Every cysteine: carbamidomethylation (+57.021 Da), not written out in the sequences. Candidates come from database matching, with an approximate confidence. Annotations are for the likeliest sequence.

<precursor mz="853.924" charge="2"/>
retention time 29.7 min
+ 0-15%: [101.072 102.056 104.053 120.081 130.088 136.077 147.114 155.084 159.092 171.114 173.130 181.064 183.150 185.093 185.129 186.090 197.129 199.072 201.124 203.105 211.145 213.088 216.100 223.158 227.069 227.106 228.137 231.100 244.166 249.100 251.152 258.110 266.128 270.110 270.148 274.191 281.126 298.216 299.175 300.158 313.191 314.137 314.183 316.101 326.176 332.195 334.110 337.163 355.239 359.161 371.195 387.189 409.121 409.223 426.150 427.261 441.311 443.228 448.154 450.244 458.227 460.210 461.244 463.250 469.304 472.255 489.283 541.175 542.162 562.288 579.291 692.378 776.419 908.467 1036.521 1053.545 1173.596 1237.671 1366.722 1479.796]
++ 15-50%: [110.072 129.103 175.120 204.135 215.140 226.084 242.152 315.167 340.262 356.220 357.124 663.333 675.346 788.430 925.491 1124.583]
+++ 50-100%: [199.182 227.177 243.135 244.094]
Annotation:
101.072 immonium Q
102.056 a1
104.053 immonium M
129.103 y1-H2O
130.088 y1-NH3
147.114 y1
204.135 y2
216.100 a2
226.084 b2-H2O
227.069 b2-NH3
244.094 b2
314.183 y3-H2O
315.167 y3-NH3
332.195 y3
357.124 b3-H2O
443.228 y4-H2O
562.288 y5
663.333 y6
776.419 y7
Best hit: ENMSDLAAVITTEQGK (near certain)
Elemental formula: C70H119N19O28S
Theoretical neutral mass: 1705.8193 Da
Matched intensity: 22%
Bond coverage: 7 of 15
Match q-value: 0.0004
Protein match: methylmalonate-semialdehyde dehydrogenase (CoA acylating) (CLF_107836, G7YR22)

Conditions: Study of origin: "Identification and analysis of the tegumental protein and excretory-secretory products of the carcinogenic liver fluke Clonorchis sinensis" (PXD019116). Species listed for the study: Rattus norvegicus and Clonorchis sinensis. Experimental condition: time: adult stage. The sample was digested using trypsin. Which instrument? LTQ Orbitrap Elite.